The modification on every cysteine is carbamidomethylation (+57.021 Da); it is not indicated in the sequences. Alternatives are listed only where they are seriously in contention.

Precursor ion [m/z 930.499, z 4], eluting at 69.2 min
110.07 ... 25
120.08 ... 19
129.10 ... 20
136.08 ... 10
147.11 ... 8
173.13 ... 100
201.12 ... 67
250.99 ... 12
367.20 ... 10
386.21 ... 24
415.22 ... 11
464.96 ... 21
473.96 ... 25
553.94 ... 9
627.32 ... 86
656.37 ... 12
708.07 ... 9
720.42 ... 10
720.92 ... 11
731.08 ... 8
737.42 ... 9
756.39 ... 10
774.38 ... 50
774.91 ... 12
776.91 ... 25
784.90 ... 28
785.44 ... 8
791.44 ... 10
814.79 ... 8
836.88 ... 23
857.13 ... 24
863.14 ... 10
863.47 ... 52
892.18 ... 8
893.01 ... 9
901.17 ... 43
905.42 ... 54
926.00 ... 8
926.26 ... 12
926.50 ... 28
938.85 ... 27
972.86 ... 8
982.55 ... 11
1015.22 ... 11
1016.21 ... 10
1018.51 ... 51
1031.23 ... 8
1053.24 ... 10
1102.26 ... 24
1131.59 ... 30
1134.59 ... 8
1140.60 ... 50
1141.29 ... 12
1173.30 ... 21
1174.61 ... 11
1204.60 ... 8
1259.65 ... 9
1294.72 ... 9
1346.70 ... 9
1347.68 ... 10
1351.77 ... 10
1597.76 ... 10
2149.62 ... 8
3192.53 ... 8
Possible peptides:
#1 SIVDFIKSHGKVKAFITLHSYSQ[+0.9840]LLMFPYGYK (confidence 90%)
#2 SIVDFIKSHGKVKAFITLHSYSQLLMFPYGYK as its M+1 isotope (confidence 5%)
Mods: deamidation on Q23 | Formula: C178H268N40O45S | Explained intensity: 68% | Measured neutral mass: 3717.967 Da
Annotation (best match): 173.13: a(2) | 627.32: y(5) | 201.12: b(2) | 905.42: y(7) | 863.47: b(23)(3+) | 1018.51: y(8) | 774.38: y(6) | 1140.60: y(29)(3+) | 901.17: b(24)(3+) | 1131.59: y(9) | 938.85: b(25)(3+) | 110.07: Imm-H | 1102.26: y(28)(3+) | 129.10: y(1)-H2O | 120.08: Imm-F | 926.26: parent-NH3(4+) | 656.37: b(12)(2+) | 982.55: b(26)(3+) | 415.22: b(4) | 720.92: b(13)(2+) M+1 | 136.08: Imm-Y | 367.20: y(3) | 1053.24: y(27)(3+) | 720.42: b(13)(2+) | 1347.68: y(11) | 791.44: b(21)(3+) | 1597.76: y(13) | 1294.72: b(23)(2+) | 1346.70: y(23)(2+) | 708.07: b(19)(3+) | 147.11: y(1) | 926.00: parent-H2O(4+) | 1204.60: y(20)(2+) | 972.86: y(25)(3+)

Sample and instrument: Species of origin: Homo sapiens. Proteolytic enzyme: trypsin. Precursors were fragmented using HCD.